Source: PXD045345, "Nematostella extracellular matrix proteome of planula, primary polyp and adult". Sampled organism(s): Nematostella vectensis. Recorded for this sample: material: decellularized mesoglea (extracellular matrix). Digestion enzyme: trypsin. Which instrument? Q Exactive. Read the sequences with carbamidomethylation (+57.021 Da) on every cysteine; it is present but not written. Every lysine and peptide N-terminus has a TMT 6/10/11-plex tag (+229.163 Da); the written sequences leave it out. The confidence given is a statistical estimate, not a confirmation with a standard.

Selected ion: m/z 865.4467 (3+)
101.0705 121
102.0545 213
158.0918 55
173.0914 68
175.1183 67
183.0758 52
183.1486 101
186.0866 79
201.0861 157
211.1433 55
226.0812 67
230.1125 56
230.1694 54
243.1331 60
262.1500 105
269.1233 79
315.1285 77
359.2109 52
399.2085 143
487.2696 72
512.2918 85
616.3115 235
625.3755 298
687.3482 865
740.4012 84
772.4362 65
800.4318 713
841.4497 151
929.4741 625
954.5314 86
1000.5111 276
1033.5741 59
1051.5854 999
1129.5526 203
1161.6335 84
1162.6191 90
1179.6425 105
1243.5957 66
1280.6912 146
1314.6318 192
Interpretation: EGAEAIEAENATQPLTDLLHSR
Estimated probability: 0.99
PTMs: only the fixed ones
Molecular formula: C107[13C]4H181N30[15N]O40
Error: -0.2 ppm
Matched intensity: 98%
Backbone bonds with an ion: 20 of 21
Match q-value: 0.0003
Peak identities:
1051.5854 → y9
687.3482 → b5
800.4318 → b6
929.4741 → b7
625.3755 → y5
1000.5111 → b8
616.3115 → b4
102.0545 → imm E
1129.5526 → b9
1314.6318 → b11
201.0861 → int AE
841.4497 → y7
1280.6912 → y11
399.2085 → y3
101.0705 → imm Q
262.1500 → y2
1179.6425 → y10
183.1486 → int PL-CO
1162.6191 → y10-NH3
954.5314 → y8
512.2918 → y4
1161.6335 → y10-H2O
740.4012 → y6
186.0866 → int NA
315.1285 → int AEN
487.2696 → b3
173.0914 → int AT
175.1183 → y1
1243.5957 → b10
772.4362 → a6
243.1331 → int IE
1033.5741 → y9-H2O
230.1125 → int TQ
158.0918 → y1-NH3
211.1433 → int PL
230.1694 → whole tag
359.2109 → b1
183.0758 → int AE-H2O